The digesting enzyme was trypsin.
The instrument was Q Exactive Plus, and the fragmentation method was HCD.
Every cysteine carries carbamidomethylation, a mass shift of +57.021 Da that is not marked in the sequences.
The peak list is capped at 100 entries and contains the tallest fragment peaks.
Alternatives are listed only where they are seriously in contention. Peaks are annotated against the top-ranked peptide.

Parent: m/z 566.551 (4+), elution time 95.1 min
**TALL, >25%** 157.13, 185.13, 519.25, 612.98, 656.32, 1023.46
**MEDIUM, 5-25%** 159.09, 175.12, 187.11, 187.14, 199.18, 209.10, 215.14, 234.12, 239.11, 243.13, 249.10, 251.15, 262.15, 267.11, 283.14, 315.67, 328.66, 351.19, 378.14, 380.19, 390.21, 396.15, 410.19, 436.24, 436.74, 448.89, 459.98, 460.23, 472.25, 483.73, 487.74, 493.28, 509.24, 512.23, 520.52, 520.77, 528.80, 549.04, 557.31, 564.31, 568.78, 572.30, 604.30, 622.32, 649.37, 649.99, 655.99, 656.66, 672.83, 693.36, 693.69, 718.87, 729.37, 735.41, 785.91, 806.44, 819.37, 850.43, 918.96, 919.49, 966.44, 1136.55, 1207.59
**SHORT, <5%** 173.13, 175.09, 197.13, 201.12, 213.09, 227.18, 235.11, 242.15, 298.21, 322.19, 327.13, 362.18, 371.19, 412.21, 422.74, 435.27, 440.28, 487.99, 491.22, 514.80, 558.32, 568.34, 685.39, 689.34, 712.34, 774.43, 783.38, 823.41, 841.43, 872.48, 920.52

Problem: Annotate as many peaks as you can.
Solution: y1 at 175.12; y2 at 262.15; y3 at 390.21; y4 at 519.25; y5 at 656.32; y5^2 at 328.66; y6 at 819.37; y6^2 at 410.19; y7 at 966.44; y7^2 at 483.73; y8 at 1023.46; y8^2 at 512.23; y9 at 1136.55; y9^2 at 568.78; y10 at 1207.59; y10^2 at 604.30; y11^2 at 672.83; y11^3 at 448.89; y12^2 at 729.37; y13^2 at 785.91; y14^2 at 850.43; y15^2 at 918.96; y15^3 at 612.98; y16^3 at 655.99; y17^3 at 693.69; y17^4 at 520.52; b2 at 185.13; b3 at 298.21; b5 at 564.31; b6 at 693.36; b7 at 806.44; b9^2 at 528.80; b12^2 at 649.37; y14-18^2 at 841.43; a2 at 157.13; int(II-28) at 199.18; int(HA) at 209.10; int(IE-28) at 215.14; int(II) at 227.18; int(EH-28) at 239.11; int(ALG) at 242.15; int(IE) at 243.13; int(EH-18) at 249.10; int(LH) at 251.15; int(EH) at 267.11; int(LHA) at 322.19; int(IEH-18) at 362.18; int(EHE-18) at 378.14; int(IEH) at 380.19; int(EHE) at 396.15; int(ILHA) at 435.27; int(IIEH) at 493.28; int(IEHE) at 509.24; y17^4 isotope at 520.77

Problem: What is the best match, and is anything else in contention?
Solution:
- AIIEHEILHALGFYHEQSR (0.99)